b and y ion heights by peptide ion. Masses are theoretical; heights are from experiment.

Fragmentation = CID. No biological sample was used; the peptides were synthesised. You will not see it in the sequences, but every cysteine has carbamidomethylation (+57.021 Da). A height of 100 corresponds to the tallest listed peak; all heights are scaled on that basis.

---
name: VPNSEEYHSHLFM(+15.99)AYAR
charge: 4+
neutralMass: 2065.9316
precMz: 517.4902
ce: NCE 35
mz_array: [175.12,197.13,205.11,240.63,246.16,311.17,314.15,342.17,371.18,409.22,416.87,431.87,444.23,471.22,478.71,480.26,480.89,522.23,527.25,529.90,553.58,556.27,557.25,590.75,607.93,624.28,624.80,627.29,647.30,656.63,720.83,770.85,774.36,819.35,829.87,878.89,887.44,911.40,946.92,984.44,1024.50,1043.44,1111.54,1180.50]
intensity_array: [1,4,1,1,3,1,7,1,2,12,4,6,8,42,6,44,31,1,3,13,2,9,10,21,2,49,73,27,37,100,10,5,5,1,5,12,2,1,1,1,1,1,1,1]
label: ["y1","b2","y3^2","y4^2","y2","b3","y5^2","y8^3","y9^3","y3","y10^3","b11^3","y7^2","y11^3","b8^2","y4","b12^3","b9^2","b5","b13^3","b14^3","y9^2","y13^3","b10^2","b15^3","y15^3","y10^2","y5","b11^2","y16^3","b12^2","y12^2","y6","b7","b14^2","y14^2","y7","b15^2","b16^2","y16^2","y8","b9","y9","b10"]

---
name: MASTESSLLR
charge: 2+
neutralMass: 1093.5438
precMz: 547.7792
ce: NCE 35
mz_array: [175.12,203.08,288.18,288.20,290.12,391.16,401.29,446.74,482.26,488.32,520.21,575.35,607.24,694.27,704.39,805.44,807.36,892.47,920.44,963.51]
intensity_array: [14,19,12,12,7,5,10,11,3,14,27,43,4,2,36,23,4,100,12,17]
label: ["y1","b2","y5^2","y2","b3","b4","y3","y8^2","y9^2","y4","b5","y5","b6","b7","y6","y7","b8","y8","b9","y9"]

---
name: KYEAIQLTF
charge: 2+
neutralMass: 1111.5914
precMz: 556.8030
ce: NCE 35
mz_array: [166.09,267.13,292.17,303.17,367.20,380.22,421.21,423.74,474.26,492.25,508.28,605.33,621.36,692.40,733.39,821.44,846.47,947.52,984.50]
intensity_array: [9,26,1,1,2,13,7,9,82,8,80,100,5,5,27,2,46,47,1]
label: ["y1","y2","b2","b5^2","b6^2","y3","b3","b7^2","b8^2","b4","y4","b5","y5","y6","b6","y7","b7","b8","y8"]

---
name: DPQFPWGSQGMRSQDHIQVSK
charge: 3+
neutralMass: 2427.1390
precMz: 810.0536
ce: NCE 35
mz_array: [231.14,234.14,333.21,341.15,356.21,461.27,477.75,488.21,521.27,574.36,585.27,599.32,664.84,693.35,694.31,711.41,737.83,757.38,801.86,826.44,828.37,829.41,915.40,927.90,954.50,970.97,1041.53,1043.46,1098.01,1100.48,1108.54,1141.52,1157.06,1197.63,1231.52,1328.67,1387.62,1474.65]
intensity_array: [1,1,1,3,1,1,1,9,1,1,1,1,1,2,1,3,1,1,3,1,1,3,1,1,1,100,1,1,2,3,4,1,1,1,1,1,1,1]
label: ["y4^2","y2","y3","b3","y6^2","y4","y8^2","b4","y9^2","y5","b5","y10^2","y11^2","y12^2","b12^2","y6","b13^2","y13^2","b14^2","y7","b7","y15^2","b8","b16^2","y8","y17^2","y9","b9","b19^2","b10","y19^2","b20^2","y20^2","y10","b11","y11","b12","b13"]

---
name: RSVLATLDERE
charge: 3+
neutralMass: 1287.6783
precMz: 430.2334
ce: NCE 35
mz_array: [122.57,148.06,152.58,172.11,217.11,228.65,244.14,264.17,274.62,304.16,314.69,331.16,343.21,371.23,381.69,417.20,433.20,456.29,473.75,493.27,523.28,527.33,548.23,571.32,628.38,661.32,741.46,762.36,833.40,856.49,946.48,985.53]
intensity_array: [1,6,1,1,1,3,1,2,3,4,8,16,6,12,21,2,12,14,1,1,5,18,100,5,20,9,1,2,1,1,1,1]
label: ["b2^2","y1","y2^2","b3^2","y3^2","b4^2","b2","b5^2","y4^2","y2","b6^2","y5^2","b3","b7^2","y6^2","y7^2","y3","b4","y8^2","b9^2","y9^2","b5","y4","b10^2","b6","y5","b7","y6","y7","b8","y8","b9"]

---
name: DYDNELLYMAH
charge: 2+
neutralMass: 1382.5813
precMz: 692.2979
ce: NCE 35
mz_array: [227.11,279.10,358.15,374.20,394.12,438.72,508.17,521.22,553.25,634.30,637.21,747.39,750.29,863.38,876.43,990.47,1026.44,1105.50,1157.48,1228.52,1268.56]
intensity_array: [6,10,34,1,6,2,6,100,6,74,34,47,36,52,19,17,30,32,6,10,1]
label: ["y2","b2","y3","y6^2","b3","y7^2","b4","y4","y9^2","y5","b5","y6","b6","b7","y7","y8","b8","y9","b9","b10","y10"]

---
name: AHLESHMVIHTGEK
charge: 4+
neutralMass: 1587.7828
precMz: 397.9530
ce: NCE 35
mz_array: [147.11,167.09,209.10,217.62,261.82,269.46,269.63,276.16,286.15,302.48,305.50,322.19,333.18,340.18,342.69,351.18,392.22,403.68,423.21,434.22,438.55,451.23,453.22,457.74,481.57,509.76,526.27,538.26,569.79,571.28,578.29,628.81,634.31,657.32,675.32,684.37,690.85,721.85,759.38,783.44,806.36,905.43,914.48,1018.51]
intensity_array: [13,1,96,11,1,1,1,1,7,3,1,16,23,5,3,10,1,11,11,41,4,12,26,33,100,26,6,12,24,19,16,1,7,2,9,10,1,1,1,3,1,2,1,1]
label: ["y1","y3^2","b2","y4^2","y7^3","b7^3","b5^2","y2","y5^2","b8^3","y8^3","b3","y3","b9^3","y6^2","y9^3","y7^2","b7^2","y11^3","y4","b12^3","b4","b8^2","y8^2","b13^3","b9^2","y9^2","b5","y10^2","y5","b10^2","b11^2","y11^2","b12^2","b6","y6","y12^2","b13^2","y13^2","y7","b7","b8","y8","b9"]

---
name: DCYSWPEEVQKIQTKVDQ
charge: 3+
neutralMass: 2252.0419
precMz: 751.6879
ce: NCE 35
mz_array: [245.14,262.10,276.06,361.17,416.23,439.13,480.28,489.27,526.16,544.31,590.31,593.84,658.36,712.24,718.37,722.89,771.41,809.29,831.46,832.37,864.45,882.90,907.97,938.33,959.55,989.50,996.48,1053.99,1067.38,1069.51,1087.61,1166.45,1186.68,1294.50,1315.72,1422.60,1444.76,1535.68,1541.82]
intensity_array: [1,1,7,1,1,5,2,2,5,2,3,3,4,8,6,3,100,2,2,4,41,3,59,1,2,80,6,11,1,1,1,1,1,1,1,1,1,1,1]
label: ["y4^2","y2","b2","y3","y7^2","b3","y8^2","y4","b4","y9^2","y5","y10^2","y11^2","b5","y6","y12^2","y13^2","b6","y7","b13^2","y14^2","b14^2","y15^2","b7","y8","y16^2","b16^2","b17^2","b8","y17^2","y9","b9","y10","b10","y11","b11","y12","b12","y13"]

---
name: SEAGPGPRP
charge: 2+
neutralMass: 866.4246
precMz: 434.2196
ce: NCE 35
mz_array: [213.63,217.08,262.15,272.17,288.12,290.66,326.18,345.14,369.22,376.69,390.70,426.25,442.19,499.21,523.30,580.32,651.36,752.37]
intensity_array: [1,52,7,2,15,1,11,23,10,12,7,49,1,2,42,40,100,18]
label: ["y4^2","b2","y5^2","y2","b3","y6^2","y7^2","b4","y3","b8^2","y8^2","y4","b5","b6","y5","y6","y7","b8"]

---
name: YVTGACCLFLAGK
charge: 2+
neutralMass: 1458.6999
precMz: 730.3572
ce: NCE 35
mz_array: [204.13,263.14,275.17,364.19,388.26,421.21,484.74,492.25,520.26,535.32,548.77,599.29,648.41,648.83,652.28,808.44,812.31,925.39,968.47,1039.51,1072.46,1096.53,1185.54,1197.58,1256.58,1296.64,1313.60]
intensity_array: [1,7,7,5,10,1,2,7,2,9,1,100,4,4,3,9,2,5,28,7,6,21,10,34,14,1,2]
label: ["y2","b2","y3","b3","y4","b4","y8^2","b5","y9^2","y5","y10^2","y11^2","y6","y12^2","b6","y7","b7","b8","y8","y9","b9","y10","b10","y11","b11","y12","b12"]

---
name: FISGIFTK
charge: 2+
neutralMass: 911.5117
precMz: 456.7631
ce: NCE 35
mz_array: [147.11,248.16,261.16,326.69,348.19,383.23,395.23,405.21,508.31,518.30,565.33,652.37,665.37,765.45,766.41]
intensity_array: [1,1,28,1,3,1,2,1,1,1,4,100,1,2,1]
label: ["y1","y2","b2","y6^2","b3","y7^2","y3","b4","y4","b5","y5","y6","b6","y7","b7"]